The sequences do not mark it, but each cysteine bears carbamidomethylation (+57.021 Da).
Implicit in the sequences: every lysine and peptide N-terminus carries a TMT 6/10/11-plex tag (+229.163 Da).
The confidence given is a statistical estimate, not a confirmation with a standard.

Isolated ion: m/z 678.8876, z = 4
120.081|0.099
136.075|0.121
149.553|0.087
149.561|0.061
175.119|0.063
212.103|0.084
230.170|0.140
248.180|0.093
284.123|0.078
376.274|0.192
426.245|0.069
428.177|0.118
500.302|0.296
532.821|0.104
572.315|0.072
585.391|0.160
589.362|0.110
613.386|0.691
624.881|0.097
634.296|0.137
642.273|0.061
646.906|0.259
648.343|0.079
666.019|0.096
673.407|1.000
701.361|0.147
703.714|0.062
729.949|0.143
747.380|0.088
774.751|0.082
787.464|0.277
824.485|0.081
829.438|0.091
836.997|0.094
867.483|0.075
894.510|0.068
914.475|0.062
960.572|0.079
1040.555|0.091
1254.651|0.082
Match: GVNLPNTDVDLPALSEKDK (99%)
Mods: only the fixed ones
Formula: C111[13C]12H205N26[15N]3O38
Monoisotopic mass: 2711.5314 Da
Explained intensity: 67%
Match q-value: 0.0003
Order taken from the database: G1-N3, P5-N6, S15-D18
Fragment ions: y1 376.274 | y5++ 532.821 | y6++ 589.362 | y7++ 624.881 | y8++ 673.407 | y9++ 729.949 | y10++ 787.464 | y11++ 836.997 | y12++ 894.510 | b3 500.302 | b4 613.386 | b6 824.485 | b8 1040.555 | b10 1254.651 | y4-NH3 960.572 | a4 585.391 | internal PN 212.103 | internal PNTD 428.177 | internal PNTDVD 642.273 | tag ion 230.170

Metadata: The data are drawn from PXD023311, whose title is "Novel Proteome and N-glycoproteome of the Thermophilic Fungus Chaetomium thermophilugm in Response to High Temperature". The sample material stems from Thermochaetoides thermophila. Peptides were produced with trypsin as the protease. These are HCD spectra acquired on Q Exactive Plus.